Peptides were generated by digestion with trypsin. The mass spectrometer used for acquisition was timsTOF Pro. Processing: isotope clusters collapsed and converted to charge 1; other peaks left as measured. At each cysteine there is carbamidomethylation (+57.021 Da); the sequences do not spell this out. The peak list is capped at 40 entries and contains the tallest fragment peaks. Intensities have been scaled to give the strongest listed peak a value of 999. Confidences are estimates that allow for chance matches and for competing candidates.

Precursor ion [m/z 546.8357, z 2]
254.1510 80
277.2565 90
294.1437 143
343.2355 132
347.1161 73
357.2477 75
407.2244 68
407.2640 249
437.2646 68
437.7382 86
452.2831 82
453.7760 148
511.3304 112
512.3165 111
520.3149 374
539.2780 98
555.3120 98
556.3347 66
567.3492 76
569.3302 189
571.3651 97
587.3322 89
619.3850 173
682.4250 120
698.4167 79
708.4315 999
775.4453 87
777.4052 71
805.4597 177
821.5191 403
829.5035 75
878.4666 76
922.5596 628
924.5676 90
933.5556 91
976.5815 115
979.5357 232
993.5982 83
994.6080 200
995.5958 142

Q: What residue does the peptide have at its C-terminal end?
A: The residue is lysine (K).

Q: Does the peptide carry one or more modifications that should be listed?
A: None to report.

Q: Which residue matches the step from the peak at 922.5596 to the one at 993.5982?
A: The gap equals 71.0386 and corresponds to alanine (A), which has a residue mass of 71.0371.

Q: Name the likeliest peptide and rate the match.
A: VATLSTLLFK - 99%

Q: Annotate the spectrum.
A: 708.4315 (y6) | 922.5596 (y8) | 821.5191 (y7) | 407.2640 (y3) | 976.5815 (y9-NH3) | 555.3120 (b6-H2O) | 993.5982 (y9) | 254.1510 (b3-H2O)

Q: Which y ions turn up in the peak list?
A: y3, y6, y7, y8 and y9.

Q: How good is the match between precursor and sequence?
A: The m/z should be 546.8368 in theory, so the error is -2.0 ppm.